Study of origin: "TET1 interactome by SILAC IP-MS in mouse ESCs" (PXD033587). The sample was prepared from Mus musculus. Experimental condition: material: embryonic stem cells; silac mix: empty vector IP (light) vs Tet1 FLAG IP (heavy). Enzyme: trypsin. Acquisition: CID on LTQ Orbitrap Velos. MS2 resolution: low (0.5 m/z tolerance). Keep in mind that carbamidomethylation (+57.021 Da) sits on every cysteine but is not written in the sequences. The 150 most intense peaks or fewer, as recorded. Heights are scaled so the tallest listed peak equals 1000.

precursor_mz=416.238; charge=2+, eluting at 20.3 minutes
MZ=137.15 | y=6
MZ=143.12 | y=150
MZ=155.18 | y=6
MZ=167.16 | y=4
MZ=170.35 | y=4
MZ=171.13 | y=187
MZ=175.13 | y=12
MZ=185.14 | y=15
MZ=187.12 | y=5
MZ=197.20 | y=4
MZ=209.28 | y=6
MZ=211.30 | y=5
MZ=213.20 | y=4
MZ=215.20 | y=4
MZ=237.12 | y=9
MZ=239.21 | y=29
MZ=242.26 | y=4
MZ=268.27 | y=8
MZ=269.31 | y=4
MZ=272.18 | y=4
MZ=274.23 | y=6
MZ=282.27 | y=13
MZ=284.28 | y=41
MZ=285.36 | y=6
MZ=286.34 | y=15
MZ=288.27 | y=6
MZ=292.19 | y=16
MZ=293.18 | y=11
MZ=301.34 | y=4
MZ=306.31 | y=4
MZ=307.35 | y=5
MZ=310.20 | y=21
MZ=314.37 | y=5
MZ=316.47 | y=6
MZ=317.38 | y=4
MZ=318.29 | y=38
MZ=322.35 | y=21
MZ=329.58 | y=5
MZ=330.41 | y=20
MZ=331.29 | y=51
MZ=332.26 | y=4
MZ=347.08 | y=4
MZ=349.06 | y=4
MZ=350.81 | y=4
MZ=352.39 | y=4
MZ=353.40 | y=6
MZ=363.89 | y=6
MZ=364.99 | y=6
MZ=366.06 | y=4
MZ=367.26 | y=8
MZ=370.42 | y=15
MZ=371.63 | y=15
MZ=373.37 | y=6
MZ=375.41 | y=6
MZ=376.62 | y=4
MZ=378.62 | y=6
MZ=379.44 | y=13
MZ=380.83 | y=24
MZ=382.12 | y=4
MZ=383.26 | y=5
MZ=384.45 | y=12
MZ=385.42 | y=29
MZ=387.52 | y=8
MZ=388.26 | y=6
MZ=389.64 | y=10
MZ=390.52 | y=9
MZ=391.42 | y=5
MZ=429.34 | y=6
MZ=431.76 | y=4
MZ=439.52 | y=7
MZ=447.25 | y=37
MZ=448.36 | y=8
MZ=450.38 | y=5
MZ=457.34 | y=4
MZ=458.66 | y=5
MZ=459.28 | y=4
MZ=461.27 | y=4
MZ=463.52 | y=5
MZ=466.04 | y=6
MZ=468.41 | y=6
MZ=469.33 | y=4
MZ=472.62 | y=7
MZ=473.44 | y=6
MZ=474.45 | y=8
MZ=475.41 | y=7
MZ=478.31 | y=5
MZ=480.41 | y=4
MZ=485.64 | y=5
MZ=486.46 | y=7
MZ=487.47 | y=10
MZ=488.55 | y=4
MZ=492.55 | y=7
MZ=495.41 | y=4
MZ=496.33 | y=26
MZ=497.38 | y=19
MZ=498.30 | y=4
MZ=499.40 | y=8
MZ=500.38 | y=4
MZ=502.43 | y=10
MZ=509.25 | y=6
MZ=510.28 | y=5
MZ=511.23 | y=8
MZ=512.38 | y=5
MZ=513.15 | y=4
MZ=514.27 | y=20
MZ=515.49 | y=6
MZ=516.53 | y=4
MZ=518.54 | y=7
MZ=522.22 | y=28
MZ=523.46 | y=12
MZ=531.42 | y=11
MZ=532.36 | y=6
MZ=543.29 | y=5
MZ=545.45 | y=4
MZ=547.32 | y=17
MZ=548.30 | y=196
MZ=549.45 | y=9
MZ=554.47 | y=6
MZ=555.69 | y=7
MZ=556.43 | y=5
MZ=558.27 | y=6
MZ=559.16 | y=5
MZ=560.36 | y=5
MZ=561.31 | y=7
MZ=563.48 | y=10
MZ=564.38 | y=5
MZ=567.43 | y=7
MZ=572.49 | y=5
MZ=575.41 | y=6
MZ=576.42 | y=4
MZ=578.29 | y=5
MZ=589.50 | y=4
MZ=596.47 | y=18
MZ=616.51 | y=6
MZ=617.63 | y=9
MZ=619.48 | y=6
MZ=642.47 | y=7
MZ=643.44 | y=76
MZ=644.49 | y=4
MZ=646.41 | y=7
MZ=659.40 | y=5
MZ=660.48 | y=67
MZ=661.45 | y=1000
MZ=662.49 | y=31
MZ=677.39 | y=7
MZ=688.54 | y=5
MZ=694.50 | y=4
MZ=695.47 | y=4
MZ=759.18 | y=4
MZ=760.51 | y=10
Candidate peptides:
* AVLTEYK[+8.0142], probability 99%
Theoretical neutral mass: 830.4629 Da | Intensity explained: 65% | Bond coverage: 5 of 6 | Protein: Proline and serine-rich protein 1 (Proser1, Q5PRE5) | Observed mass: 830.461 Da
Fragment assignments: a2 (143.12), b2 (171.13), b3 (284.28), y2 (318.29), y5-H2O(2+) (322.35), y5(2+) (331.29), y6(2+) (380.83), b4 (385.42), y3 (447.25), y3 13C (448.36), b5-H2O (496.33), y4 (548.30), y4 13C (549.45), y5-H2O (643.44), y5-H2O 13C (644.49), y5 (661.45), y5 13C (662.49)